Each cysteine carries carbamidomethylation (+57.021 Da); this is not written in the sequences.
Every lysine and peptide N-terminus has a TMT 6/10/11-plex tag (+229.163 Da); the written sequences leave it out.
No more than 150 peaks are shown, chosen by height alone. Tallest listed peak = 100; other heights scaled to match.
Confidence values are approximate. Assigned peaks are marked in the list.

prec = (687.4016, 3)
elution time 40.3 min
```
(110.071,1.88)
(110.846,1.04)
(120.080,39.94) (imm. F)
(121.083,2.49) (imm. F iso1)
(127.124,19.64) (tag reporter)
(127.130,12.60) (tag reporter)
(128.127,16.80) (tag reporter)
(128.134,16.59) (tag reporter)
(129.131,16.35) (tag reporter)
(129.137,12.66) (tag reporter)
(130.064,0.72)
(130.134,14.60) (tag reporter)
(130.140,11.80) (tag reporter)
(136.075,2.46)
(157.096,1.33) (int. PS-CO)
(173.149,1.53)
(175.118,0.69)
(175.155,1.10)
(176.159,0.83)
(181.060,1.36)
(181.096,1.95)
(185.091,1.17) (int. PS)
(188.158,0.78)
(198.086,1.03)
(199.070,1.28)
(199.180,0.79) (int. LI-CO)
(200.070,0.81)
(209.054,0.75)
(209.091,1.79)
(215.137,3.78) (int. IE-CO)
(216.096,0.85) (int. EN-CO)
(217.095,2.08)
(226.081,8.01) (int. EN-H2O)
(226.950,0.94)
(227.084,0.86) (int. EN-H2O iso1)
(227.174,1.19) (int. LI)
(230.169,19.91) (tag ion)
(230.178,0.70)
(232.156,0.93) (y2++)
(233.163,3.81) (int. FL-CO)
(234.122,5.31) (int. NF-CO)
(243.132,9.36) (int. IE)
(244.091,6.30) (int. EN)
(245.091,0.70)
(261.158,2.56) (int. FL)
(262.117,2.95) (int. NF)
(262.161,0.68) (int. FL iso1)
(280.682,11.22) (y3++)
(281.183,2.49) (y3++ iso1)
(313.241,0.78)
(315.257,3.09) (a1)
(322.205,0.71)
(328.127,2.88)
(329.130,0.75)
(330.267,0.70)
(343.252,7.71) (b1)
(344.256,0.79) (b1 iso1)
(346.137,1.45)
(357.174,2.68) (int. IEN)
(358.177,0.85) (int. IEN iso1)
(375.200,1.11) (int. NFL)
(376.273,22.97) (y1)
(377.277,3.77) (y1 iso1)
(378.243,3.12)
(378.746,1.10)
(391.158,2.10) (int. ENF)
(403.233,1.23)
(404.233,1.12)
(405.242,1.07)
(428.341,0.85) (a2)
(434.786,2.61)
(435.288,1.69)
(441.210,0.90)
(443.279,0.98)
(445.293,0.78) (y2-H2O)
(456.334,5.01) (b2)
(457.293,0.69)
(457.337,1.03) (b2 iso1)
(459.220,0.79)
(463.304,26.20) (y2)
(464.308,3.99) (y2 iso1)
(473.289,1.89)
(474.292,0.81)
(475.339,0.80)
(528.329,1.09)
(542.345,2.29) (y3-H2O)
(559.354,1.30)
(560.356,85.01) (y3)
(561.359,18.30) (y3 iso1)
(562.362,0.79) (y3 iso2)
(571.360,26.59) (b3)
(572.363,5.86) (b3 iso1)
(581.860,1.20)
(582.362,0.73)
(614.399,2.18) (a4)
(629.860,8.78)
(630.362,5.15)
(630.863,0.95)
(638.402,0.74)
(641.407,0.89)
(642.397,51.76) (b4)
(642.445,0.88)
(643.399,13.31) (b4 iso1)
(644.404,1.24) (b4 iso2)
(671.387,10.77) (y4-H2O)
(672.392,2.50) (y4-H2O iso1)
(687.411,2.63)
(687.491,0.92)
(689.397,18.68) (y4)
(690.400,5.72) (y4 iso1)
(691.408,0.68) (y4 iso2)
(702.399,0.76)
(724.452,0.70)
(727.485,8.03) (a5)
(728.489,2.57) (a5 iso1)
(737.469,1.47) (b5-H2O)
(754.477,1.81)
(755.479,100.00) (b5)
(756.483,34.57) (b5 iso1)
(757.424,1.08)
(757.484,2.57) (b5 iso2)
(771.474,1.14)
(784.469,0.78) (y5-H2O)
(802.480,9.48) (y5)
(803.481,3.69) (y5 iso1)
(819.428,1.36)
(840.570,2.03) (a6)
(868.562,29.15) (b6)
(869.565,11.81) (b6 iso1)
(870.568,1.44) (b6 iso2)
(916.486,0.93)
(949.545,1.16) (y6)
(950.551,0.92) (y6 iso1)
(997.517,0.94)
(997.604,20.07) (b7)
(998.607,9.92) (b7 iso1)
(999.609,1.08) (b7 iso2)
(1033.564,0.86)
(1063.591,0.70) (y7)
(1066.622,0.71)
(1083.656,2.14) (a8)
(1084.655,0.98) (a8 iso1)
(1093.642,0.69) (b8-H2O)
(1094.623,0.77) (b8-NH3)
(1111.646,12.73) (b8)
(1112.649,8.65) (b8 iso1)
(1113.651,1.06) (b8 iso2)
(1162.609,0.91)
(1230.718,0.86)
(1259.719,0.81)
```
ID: LIDALIENFLEPSK (99%)
Formula: C90[13C]8H160N18[15N]2O27 | Observed mass: 2059.183 Da | Stretches of unproven order: none

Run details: Digest: trypsin. The fragments were produced by HCD.